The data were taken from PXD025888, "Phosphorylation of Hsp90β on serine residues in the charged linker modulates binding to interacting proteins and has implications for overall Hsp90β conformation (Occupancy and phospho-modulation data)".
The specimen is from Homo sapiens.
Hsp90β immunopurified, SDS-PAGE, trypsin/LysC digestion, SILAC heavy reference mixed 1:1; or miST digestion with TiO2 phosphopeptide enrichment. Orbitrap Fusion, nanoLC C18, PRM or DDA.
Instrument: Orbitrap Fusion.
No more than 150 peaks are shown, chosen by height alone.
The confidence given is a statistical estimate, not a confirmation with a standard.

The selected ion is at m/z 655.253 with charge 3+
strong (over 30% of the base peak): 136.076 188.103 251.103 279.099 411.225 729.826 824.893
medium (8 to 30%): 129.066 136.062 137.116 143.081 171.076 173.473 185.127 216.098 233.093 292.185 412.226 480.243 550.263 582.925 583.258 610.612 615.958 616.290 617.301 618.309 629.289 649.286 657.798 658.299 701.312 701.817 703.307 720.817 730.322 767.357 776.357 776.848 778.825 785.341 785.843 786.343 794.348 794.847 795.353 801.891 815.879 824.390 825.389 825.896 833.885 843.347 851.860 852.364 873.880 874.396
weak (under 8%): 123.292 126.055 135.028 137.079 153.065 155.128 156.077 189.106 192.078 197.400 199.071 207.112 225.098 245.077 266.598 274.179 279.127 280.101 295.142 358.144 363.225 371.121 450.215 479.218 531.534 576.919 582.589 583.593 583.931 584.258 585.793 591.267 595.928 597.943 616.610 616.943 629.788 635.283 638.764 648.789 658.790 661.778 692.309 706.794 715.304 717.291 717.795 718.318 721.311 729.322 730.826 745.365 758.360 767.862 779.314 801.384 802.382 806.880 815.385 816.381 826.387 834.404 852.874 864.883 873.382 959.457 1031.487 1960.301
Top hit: YDEGSGGS(ph)GDEGR(+10)DEAHK(+8)
Posterior probability: 0.99
Modifications: phosphorylation on S8, a heavy SILAC label on R13 and a heavy SILAC label on K18
Molecular formula: C61[13C]12H109N18[15N]6O37P
Explained intensity: 36%
Cleavages seen: 7 of 17
Protein: ATP-dependent DNA helicase Q5 (RECQL5, O94762)
Position in protein: 484-501
Neutral mass: 1962.737 Da
Marked peaks:
Y immonium	136.08
Y immonium 13C	137.08
y1-H2O	137.12
y1	155.13
a2	251.10
y2-H2O	274.18
b2	279.10
b2 13C	280.10
y2	292.19
y5-H2O^2	295.14
y3	363.23
y8^2	480.24
y12-H3PO4^2	629.29
y12-H3PO4^2 13C	629.79
y13-H3PO4^2	657.80
y13-H3PO4^2 13C	658.30
y13-H3PO4^2 13C2	658.79
y14-H3PO4^2	701.31
y14-H3PO4^2 13C	701.82
y13^2	706.79
y15-H3PO4^2	729.83
y15-H3PO4^2 13C	730.32
y15-H3PO4^2 13C2	730.83
y15^2	778.83
y15^2 13C	779.31
y16-H3PO4^2	794.35
y16-H3PO4^2 13C	794.85
y16-H3PO4^2 13C2	795.35
y16^2	843.35
y17-H3PO4^2	851.86
y17-H3PO4^2 13C	852.36
y17-H3PO4^2 13C2	852.87
y8	959.46